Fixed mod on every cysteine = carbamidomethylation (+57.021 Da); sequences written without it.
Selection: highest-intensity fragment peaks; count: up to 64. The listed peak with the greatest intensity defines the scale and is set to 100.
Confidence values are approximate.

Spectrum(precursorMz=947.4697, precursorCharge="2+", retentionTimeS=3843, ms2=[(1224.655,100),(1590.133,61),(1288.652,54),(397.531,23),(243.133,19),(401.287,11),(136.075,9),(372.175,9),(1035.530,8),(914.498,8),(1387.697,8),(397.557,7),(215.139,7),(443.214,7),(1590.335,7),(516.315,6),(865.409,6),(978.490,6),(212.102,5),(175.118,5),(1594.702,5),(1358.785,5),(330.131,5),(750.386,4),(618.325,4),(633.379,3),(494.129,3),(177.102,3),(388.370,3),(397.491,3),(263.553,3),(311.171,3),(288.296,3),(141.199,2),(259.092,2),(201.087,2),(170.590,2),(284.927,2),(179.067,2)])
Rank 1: LEEAYPNVLSM(+15.99)DDLIR
Confidence: 99%
Alternative assignments: none close
Chemical formula: C82H132N20O29S | Intensity explained: 60% | Stretches of unproven order: L1-E2, P6-V8, S10-D12
Annotation:
136.075 → Imm-Y
175.118 → y1
215.139 → a2
243.133 → b2
311.171 → int(PNV)
330.131 → int(EEA)
372.175 → b3
401.287 → y3
443.214 → b4
516.315 → y4
865.409 → y7
914.498 → y8-CH4SO
978.490 → y8
1224.655 → y11-CH4SO
1288.652 → y11

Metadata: Organism: Schistosoma mansoni. The proteins had been digested by trypsin. Acquisition was done on Q Exactive HF.